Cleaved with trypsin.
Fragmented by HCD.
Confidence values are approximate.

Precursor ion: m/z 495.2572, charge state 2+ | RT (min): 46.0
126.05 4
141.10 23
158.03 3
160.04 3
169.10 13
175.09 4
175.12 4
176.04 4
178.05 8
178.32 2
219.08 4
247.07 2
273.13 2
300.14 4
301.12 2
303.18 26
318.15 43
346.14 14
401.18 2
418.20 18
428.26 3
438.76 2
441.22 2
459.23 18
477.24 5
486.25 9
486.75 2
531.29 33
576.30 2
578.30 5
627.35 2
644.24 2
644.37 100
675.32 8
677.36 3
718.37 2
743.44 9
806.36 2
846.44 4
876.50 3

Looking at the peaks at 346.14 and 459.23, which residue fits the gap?
The spacing of 113.09 matches leucine or isoleucine (L/I), whose residue mass is 113.08.

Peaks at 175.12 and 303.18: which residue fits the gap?
Difference 128.06, in line with glutamine (Q) (residue mass 128.06).

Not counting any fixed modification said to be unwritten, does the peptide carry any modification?
Modifications to report: none.

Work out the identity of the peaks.
175.12	y1+
303.18	y2+
531.29	y4+
644.37	y5+
743.44	y6+
247.07	b2+
346.14	b3+
459.23	b4+
627.35	y5-NH3+
441.22	b4-H2O+
219.08	a2+
318.15	a3+
486.25	precursor-H2O++
486.75	precursor-NH3++

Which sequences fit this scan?
DMVIVEQR
Confidence: high
Other contenders: none

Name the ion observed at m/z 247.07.
At m/z 247.07 the ion is b2+, which denotes the first 2 residues (DM), charge 1+.

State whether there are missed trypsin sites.
Missed sites: 0.

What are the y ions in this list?
y1, y2, y4, y5 and y6.

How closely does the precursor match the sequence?
The m/z should be 495.2579 in theory, so the error is -1.3 ppm.